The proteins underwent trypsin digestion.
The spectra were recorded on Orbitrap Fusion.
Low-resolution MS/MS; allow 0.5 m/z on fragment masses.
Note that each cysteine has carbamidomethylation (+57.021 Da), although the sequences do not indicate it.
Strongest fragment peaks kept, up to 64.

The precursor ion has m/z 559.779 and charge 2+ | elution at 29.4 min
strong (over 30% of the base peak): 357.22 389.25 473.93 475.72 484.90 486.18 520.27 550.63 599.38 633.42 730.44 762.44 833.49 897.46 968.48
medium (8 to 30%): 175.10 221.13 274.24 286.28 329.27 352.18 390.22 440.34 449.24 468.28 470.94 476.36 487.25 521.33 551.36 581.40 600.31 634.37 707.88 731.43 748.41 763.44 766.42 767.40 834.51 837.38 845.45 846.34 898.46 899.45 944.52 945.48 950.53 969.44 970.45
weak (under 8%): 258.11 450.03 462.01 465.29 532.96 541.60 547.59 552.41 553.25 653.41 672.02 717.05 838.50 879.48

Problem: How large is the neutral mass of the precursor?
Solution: Using (m/z − 1.00728) × 2, the mass is 1117.543 Da.

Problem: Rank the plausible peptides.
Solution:
* GDIAEIMDVR (99%)

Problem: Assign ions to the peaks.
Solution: 175.10 y1; 258.11 a3; 274.24 y2; 286.28 b3; 329.27 a4; 357.22 b4; 389.25 y3; 390.22 y3 isotope; 468.28 b5-H2O; 473.93 y8^2+; 486.18 b5; 487.25 b5 isotope; 520.27 y4; 521.33 y4 isotope; 550.63 precursor-H2O^2+; 581.40 b6-H2O; 599.38 b6; 600.31 b6 isotope; 633.42 y5; 634.37 y5 isotope; 730.44 b7; 731.43 b7 isotope; 762.44 y6; 763.44 y6 isotope; 833.49 y7; 834.51 y7 isotope; 845.45 b8; 846.34 b8 isotope; 944.52 b9; 945.48 b9 isotope

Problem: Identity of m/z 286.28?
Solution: The peak at m/z 286.28 is b3: the first 3 residues (GDI), charge 1+.

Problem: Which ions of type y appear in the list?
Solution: y1, y2, y3, y4, y5, y6, y7 and y8.

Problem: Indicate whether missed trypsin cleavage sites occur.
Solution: No site was missed.

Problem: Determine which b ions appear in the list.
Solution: b3, b4, b5, b6, b7, b8 and b9.